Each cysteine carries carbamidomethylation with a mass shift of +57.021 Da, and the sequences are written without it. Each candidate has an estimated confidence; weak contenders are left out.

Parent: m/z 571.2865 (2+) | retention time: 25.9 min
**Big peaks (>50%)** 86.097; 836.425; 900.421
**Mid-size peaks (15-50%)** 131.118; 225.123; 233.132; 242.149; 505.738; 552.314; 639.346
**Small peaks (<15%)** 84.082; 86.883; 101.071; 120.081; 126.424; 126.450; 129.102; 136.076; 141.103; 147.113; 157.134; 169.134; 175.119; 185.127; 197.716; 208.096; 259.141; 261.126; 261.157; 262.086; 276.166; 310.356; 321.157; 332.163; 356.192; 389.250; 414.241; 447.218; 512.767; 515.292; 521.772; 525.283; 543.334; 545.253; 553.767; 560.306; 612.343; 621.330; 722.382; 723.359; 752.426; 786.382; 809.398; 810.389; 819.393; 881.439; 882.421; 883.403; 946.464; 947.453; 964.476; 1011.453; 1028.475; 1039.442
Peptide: LQNM(+15.99)SYLTR
Certainty: very strong, 99%
Also possible: none in contention
Calculated monoisotopic mass: 1140.5597 Da | Mass error: -1.1 ppm | Share of listed intensity explained: 68% | Taxon: Sordaria macrospora | Measured neutral mass: 1140.558 Da
Peak assignments: 86.097 immonium L/I | 101.071 immonium Q | 136.076 immonium Y | 175.119 y1 | 225.123 b2-17 | 242.149 b2 | 259.141 y2-17 | 262.086 int(NM(+15.99)) | 276.166 y2 | 356.192 b3 | 389.250 y3 | 505.738 y8-18^2 | 552.314 y4 | 621.330 y5-18 | 639.346 y5 | 722.382 y6-64 | 786.382 y6 | 836.425 y7-64 | 882.421 y7-18 | 883.403 y7-17 | 900.421 y7 | 1011.453 y8-17 | 1028.475 y8

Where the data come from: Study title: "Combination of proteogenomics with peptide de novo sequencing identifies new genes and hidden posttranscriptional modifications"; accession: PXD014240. The sample was prepared from Sordaria macrospora. Conditions of this sample: strain: R19027 (wild type); genotype: wild type; genome: PRJNA391581; material: mycelium; time: 7 days; medium: BMM liquid medium; method: trypsin digestion, pH 8. Digestion: trypsin.